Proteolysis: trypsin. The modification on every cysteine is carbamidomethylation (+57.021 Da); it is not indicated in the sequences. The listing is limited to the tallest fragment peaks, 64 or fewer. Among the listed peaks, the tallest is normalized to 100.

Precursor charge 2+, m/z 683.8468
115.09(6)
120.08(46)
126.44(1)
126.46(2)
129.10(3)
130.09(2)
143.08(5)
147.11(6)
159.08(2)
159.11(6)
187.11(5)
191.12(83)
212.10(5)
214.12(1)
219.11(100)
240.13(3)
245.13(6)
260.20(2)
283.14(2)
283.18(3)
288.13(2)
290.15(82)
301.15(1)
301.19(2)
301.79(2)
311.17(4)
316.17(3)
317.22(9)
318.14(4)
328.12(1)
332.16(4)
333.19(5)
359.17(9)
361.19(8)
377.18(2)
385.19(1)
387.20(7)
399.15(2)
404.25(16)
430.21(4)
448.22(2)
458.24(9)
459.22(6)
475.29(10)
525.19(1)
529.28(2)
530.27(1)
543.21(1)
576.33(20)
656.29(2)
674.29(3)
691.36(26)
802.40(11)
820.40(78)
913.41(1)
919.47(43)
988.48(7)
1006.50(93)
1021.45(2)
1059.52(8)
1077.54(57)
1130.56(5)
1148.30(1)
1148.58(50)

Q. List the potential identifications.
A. AFAASVEDTASGLK
Certainty: confident
Also possible: none

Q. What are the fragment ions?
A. y1+ +K (147.11), y2+ +L (260.20), y3+ +G (317.22), y4+ +S (404.25), y5+ +A (475.29), y6+ +T (576.33), y7+ +D (691.36), y8+ +E (820.40), y9+ +V (919.47), y10+ +S (1006.50), y11+ +A (1077.54), y12+ +A (1148.58), b2+ +AF (219.11), b3+ +A (290.15), b4+ +A (361.19), b5+ +S (448.22), y1-H2O+ (129.10), y1-NH3+ (130.09), y8-H2O+ (802.40), y10-H2O+ (988.48), y11-H2O++ (530.27), y12-H2O+ (1130.56), b5-H2O+ (430.21), b6-H2O+ (529.28), a2+ (191.12), a4+ (333.19), int(AA-CO) (115.09), int(AA) (143.08), int(AS) (159.08), int(SV-CO) (159.11), int(SV) (187.11), int(FAAS) (377.18), immonium F (120.08)